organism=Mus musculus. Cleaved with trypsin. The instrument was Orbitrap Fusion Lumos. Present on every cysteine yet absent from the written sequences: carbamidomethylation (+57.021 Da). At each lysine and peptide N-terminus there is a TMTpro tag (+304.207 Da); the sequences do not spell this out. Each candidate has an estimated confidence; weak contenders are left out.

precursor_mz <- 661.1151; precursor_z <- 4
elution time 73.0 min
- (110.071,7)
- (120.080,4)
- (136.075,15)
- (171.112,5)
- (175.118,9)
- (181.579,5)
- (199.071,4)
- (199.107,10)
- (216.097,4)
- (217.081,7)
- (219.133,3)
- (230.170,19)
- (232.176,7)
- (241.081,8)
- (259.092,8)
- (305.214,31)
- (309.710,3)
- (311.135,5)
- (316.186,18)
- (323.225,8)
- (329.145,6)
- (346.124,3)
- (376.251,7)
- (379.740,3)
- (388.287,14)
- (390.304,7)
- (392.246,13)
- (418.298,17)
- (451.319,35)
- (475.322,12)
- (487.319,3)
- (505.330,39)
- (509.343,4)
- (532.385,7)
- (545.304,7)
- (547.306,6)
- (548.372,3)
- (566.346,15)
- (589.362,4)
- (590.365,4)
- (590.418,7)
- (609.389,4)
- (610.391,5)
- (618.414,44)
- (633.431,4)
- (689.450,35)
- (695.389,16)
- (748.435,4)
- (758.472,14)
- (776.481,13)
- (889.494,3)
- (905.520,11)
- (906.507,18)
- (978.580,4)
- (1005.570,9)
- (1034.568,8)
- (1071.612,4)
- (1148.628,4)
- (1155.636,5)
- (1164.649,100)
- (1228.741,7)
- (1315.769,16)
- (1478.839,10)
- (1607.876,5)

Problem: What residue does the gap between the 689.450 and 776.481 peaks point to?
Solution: The two peaks differ by 87.031; this matches serine (S), residue mass 87.032.

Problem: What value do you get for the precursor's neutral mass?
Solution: Neutral mass = 4 × (m/z − 1.00728) = 2640.431 Da.

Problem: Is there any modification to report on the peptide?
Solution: No reportable modification.

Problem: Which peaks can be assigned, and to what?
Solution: y1 +K at 451.319; y2 +D at 566.346; y3 +E at 695.389; y5 +TK at 1228.741; y6 +S at 1315.769; y7 +Y at 1478.839; y8 +E at 1607.876; b1 +S at 392.246; b2 +L at 505.330; b3 +I at 618.414; b4 +A at 689.450; b5 +S at 776.481; b6 +E at 905.520; b7 +E at 1034.568; b2-H2O at 487.319; b5-H2O at 758.472; a3 at 590.418; int. SE-H2O at 199.071; int. SE at 217.081; int. EE-H2O at 241.081; int. EE at 259.092; int. SEE at 346.124; Y immonium at 136.075; intact tag at 305.214

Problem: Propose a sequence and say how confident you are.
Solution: SLIASEEEYSTKEDK
How sure: 99%
Runners-up: none

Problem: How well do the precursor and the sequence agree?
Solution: The mass error is -0.1 ppm, as the calculated m/z is 661.1152.